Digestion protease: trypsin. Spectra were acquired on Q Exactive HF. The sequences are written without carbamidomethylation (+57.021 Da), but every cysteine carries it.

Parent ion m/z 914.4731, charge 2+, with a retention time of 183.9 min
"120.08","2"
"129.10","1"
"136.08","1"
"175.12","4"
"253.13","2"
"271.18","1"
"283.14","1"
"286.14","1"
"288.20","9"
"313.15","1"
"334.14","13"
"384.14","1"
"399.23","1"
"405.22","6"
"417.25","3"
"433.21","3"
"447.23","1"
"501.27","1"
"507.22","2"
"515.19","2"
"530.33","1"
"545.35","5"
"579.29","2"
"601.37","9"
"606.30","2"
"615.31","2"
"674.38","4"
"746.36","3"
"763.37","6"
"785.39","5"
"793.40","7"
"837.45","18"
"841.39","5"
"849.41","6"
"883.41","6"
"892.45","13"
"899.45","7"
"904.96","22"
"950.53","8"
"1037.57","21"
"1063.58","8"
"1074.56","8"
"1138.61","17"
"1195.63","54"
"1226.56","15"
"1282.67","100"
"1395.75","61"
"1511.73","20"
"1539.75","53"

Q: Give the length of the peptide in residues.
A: A total of 17 residues.

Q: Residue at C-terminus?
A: Arginine, R.

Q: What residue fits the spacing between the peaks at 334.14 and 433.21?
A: That is a gap of 99.07, so it matches valine (V) (residue mass 99.07).

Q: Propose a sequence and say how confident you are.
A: FADVLSGTSIYEGTVIR, 90%

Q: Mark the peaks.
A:
ion	m/z
y1	175.12
y2	288.20
y5	545.35
y6	674.38
y7	837.45
y8	950.53
y9	1037.57
y10	1138.61
y11	1195.63
y12	1282.67
y13	1395.75
b3	334.14
b4	433.21
y2-17	271.18
a4	405.22
internal-ADV	286.14
immonium F	120.08
immonium Y	136.08

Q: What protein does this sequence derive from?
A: Putative Superkiller viralicidic activity 2 family 2 (BN1205_034540, B9QGC5, Toxoplasma gondii), residues 1143 to 1159.